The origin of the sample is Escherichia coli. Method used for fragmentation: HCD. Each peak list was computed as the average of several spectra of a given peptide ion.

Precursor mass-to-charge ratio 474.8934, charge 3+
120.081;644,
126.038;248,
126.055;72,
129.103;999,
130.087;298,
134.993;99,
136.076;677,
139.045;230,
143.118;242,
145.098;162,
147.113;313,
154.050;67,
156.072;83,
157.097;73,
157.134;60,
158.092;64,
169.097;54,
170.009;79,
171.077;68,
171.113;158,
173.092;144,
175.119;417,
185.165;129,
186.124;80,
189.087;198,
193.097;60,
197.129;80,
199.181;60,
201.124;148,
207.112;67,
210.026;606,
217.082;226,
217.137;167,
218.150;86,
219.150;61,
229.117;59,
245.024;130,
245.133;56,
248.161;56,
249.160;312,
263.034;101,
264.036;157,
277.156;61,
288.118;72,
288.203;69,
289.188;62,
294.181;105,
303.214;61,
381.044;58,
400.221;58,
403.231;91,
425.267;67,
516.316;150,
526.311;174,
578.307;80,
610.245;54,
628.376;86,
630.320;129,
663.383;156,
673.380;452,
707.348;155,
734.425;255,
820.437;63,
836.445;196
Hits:
1. GKFGPHQDMMFK: 90%
PTMs: none | Chemical formula: C64H95N17O16S2 | Intensity explained: 24% | From protein: Periplasmic chaperone Spy (spy, P77754) | Residues: 42-53 | Taxon: Escherichia coli
Matched peaks:
120.081;644 immonium F,
126.038;248 ?,
126.055;72 ?,
129.103;999 y(1)-H2O,
130.087;298 y(1)-NH3,
134.993;99 ?,
136.076;677 ?,
139.045;230 ?,
143.118;242 ?,
145.098;162 ?,
147.113;313 y(1),
154.050;67 ?,
156.072;83 ?,
157.097;73 ?,
157.134;60 ?,
158.092;64 b(3)-H2O(2+),
169.097;54 b(2)-NH3,
170.009;79 ?,
171.077;68 ?,
171.113;158 ?,
173.092;144 ?,
175.119;417 ?,
185.165;129 ?,
186.124;80 b(2),
189.087;198 ?,
193.097;60 ?,
197.129;80 ?,
199.181;60 ?,
201.124;148 ?,
207.112;67 ?,
210.026;606 ?,
217.082;226 ?,
217.137;167 ?,
218.150;86 ?,
219.150;61 ?,
229.117;59 ?,
245.024;130 ?,
245.133;56 ?,
248.161;56 ?,
249.160;312 ?,
263.034;101 ?,
264.036;157 ?,
277.156;61 y(2)-NH3,
288.118;72 ?,
288.203;69 ?,
289.188;62 ?,
294.181;105 y(2),
303.214;61 ?,
381.044;58 ?,
400.221;58 ?,
403.231;91 ?,
425.267;67 ?,
516.316;150 ?,
526.311;174 ?,
578.307;80 ?,
610.245;54 ?,
628.376;86 ?,
630.320;129 ?,
663.383;156 ?,
673.380;452 ?,
707.348;155 ?,
734.425;255 ?,
820.437;63 ?,
836.445;196 ?